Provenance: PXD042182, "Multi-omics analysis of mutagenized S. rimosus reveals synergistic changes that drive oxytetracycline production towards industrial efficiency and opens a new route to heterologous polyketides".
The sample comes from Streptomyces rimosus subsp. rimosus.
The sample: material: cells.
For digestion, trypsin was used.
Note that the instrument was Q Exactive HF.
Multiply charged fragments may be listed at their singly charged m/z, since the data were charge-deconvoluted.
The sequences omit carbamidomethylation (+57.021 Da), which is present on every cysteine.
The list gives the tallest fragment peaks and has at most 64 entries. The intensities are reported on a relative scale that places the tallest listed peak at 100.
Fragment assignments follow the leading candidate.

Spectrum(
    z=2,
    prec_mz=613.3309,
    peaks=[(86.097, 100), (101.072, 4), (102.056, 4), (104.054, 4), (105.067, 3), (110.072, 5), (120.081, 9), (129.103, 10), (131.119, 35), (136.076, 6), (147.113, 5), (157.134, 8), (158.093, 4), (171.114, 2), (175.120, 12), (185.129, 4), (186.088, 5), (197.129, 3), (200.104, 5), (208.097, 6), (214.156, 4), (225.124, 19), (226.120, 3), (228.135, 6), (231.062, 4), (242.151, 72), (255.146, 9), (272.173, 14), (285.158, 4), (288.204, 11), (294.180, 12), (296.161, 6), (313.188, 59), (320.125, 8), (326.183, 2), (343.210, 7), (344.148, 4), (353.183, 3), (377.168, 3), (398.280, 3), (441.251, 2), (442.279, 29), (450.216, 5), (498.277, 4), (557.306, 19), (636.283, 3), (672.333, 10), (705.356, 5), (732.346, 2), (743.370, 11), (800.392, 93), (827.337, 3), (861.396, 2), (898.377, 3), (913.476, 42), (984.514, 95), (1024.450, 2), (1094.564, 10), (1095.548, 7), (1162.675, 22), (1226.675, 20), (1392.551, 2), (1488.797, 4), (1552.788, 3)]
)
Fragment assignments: 86.10 imm L/I | 984.51 y10+ | 800.39 y8+ | 242.15 b2+ | 313.19 b3+ | 913.48 y9+ | 442.28 y4+ | 557.31 y5+ | 225.12 b2-NH3+ | 272.17 y2+ | 175.12 y1+ | 743.37 y7+ | 672.33 y6+ | 1094.56 y11-H2O+ | 255.15 y2-NH3+ | 157.13 AI-CO internal | 1095.55 y11-NH3+ | 343.21 y3+ | 296.16 b3-NH3+ | 200.10 QA internal | 231.06 DD internal | 158.09 y1-NH3+ | 185.13 AI internal | 214.16 a2+ | 101.07 imm Q | 171.11 IG internal | 326.18 y3-NH3+
Plausible peptides:
- LQAIGADDVAPR, probability 99%
Modified residues: none
Molecular formula: C52H88N16O18
Calculated mass: 1224.6463 Da
Precursor mass error: +0.8 ppm
Backbone bonds with an ion: 10 of 11
Neutral mass: 1224.647 Da
Order not shown by the fragments: L1-Q2